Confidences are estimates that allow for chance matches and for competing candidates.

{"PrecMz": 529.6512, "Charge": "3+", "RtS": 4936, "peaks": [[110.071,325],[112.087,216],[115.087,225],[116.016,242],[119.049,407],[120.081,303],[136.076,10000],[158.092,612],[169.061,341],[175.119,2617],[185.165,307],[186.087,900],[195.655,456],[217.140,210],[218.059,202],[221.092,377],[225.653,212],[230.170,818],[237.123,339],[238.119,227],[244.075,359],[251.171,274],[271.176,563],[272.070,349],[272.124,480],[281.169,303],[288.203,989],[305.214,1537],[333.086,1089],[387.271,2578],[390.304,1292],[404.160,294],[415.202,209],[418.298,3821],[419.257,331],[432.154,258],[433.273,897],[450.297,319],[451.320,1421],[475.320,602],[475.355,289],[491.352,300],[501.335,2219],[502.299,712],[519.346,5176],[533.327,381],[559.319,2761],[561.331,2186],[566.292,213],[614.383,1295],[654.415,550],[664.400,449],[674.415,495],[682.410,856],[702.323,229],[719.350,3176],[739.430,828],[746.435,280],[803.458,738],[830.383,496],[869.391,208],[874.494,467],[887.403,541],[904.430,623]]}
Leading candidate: [TMTpro]-QQLEAVYK[TMTpro] [high, 99%]
Elemental formula: C60[13C]14H121N13[15N]4O20 | Theoretical neutral mass: 1585.9325 Da | Precursor mass error: -0.5 ppm | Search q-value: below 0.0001 | Protein: Activating transcription factor 7-interacting protein 1 (ATF7IP, Q6VMQ6) | Order not shown by the fragments: none
Labelled peaks:
y1 +K[TMTpro]	451.320
y2 +Y	614.383
b1 +[TMTpro]-Q	433.273
b2 +Q	561.331
b3 +L	674.415
b4 +E	803.458
b5 +A	874.494
imm. Y	136.076
whole tag	305.214
Likely also present: [TMTpro]-ITYGQC[Carbamidomethyl]GDVLR, 3+, precursor 529.28. Ions: y1 175.119, y2 288.203, y3 387.271, y4 502.299, b2 519.346, y5 559.319, b3 682.410, y6 719.350, b4 739.430, y8 904.430

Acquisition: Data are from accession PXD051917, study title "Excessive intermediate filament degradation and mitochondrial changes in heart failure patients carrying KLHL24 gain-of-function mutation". The biological material was derived from Homo sapiens. The protein sample was treated with trypsin for digestion. Data were collected with HCD fragmentation on Orbitrap Exploris 480.